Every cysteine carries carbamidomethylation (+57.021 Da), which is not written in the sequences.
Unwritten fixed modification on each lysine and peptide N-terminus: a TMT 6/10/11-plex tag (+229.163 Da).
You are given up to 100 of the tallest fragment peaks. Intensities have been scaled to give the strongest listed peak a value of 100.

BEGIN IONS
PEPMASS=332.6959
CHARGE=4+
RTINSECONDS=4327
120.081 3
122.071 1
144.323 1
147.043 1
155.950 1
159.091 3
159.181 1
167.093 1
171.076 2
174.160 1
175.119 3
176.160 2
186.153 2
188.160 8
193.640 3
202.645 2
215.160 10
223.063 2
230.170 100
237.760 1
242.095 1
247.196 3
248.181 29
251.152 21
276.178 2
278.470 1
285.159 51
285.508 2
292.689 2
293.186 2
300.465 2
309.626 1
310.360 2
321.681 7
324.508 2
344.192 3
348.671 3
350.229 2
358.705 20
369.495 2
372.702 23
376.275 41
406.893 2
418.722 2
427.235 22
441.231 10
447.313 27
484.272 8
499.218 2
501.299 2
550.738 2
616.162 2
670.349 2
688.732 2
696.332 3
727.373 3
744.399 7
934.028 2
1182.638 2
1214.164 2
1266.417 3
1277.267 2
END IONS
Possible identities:
- RDWGHAK - secure, 99%
Calculated monoisotopic mass: 1326.7562 Da
Precursor mass error: -1.3 ppm
Species: Homo sapiens
Neutral mass: 1326.754 Da
Order not shown by the fragments: none
Peaks accounted for:
159.091 imm(W)
193.640 b1++
230.170 cleaved tag
251.152 b2++
292.689 y3++
344.192 b3++
372.702 b4++
376.275 y1+
441.231 b5++
447.313 y2+
484.272 b2-NH3+
501.299 b2+
670.349 b3-NH3+
727.373 b4-NH3+
744.399 b4+

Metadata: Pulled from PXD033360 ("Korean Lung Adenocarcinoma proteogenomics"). Sample source (organism): Homo sapiens. Recorded for this sample: material: lung tissue; clinical group: never-smoker lung adenocarcinoma without EGFR or ALK alteration; extract: tryptic peptides, high-pH reversed-phase fraction, global proteome; fraction: 2. The enzyme used for digestion was trypsin. Instrument: Q Exactive, HCD.